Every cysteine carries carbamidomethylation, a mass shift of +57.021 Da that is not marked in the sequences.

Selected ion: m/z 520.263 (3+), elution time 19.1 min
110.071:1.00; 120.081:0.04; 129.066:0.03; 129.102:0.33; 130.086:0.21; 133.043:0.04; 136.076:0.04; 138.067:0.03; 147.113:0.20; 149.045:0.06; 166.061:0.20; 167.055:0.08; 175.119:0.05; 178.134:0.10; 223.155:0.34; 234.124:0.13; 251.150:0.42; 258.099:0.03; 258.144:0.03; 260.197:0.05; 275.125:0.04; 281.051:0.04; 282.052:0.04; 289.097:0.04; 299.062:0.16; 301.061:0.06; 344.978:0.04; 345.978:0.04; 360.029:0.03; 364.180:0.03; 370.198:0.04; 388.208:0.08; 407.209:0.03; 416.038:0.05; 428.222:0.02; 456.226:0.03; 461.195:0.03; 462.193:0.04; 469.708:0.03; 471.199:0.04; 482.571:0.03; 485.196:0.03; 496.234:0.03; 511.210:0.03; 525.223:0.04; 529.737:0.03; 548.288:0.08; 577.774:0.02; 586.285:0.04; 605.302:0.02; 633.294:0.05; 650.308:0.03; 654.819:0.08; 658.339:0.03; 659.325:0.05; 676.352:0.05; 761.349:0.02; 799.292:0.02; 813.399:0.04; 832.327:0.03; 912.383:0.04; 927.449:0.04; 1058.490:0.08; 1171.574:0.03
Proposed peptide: LHHIMNHQCQLK, 99%
Explained intensity: 65%
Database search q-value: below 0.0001
Protein match: E3 ubiquitin-protein ligase SMURF1 (SMURF1, Q9HCE7)
Position in protein: 339-350
Taxon: Homo sapiens
Identified fragments: H immonium = 110.071, y1-H2O = 129.102, y1-NH3 = 130.086, C(cam) immonium = 133.043, y1 = 147.113, a2 = 223.155, b2 = 251.150, y2 = 260.197, internal-HH = 275.125, internal-QC = 289.097, b3-H2O = 370.198, b3 = 388.208, y6++ = 407.209, y11+++ = 482.571, internal-HIMN = 496.234, internal-MNHQ = 511.210, y4 = 548.288, y9-NH3++ = 577.774, y9++ = 586.285, y10++ = 654.819, y5-NH3 = 659.325, y5 = 676.352, y6 = 813.399, y7 = 927.449, y8 = 1058.490, y9 = 1171.574

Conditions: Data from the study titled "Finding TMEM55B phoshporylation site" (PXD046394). The origin of the sample is Homo sapiens. Sample conditions: strain: U2OS; material: cells; genotype: TMEM55B wild type-GFP expression (adenovirus); treatment: sodium arsenite; dose: 300 µM; time: 2 h; extract: GFP pull-down, gel band, chymotrypsin digest. Instrument = Orbitrap Fusion Lumos; fragmentation = HCD.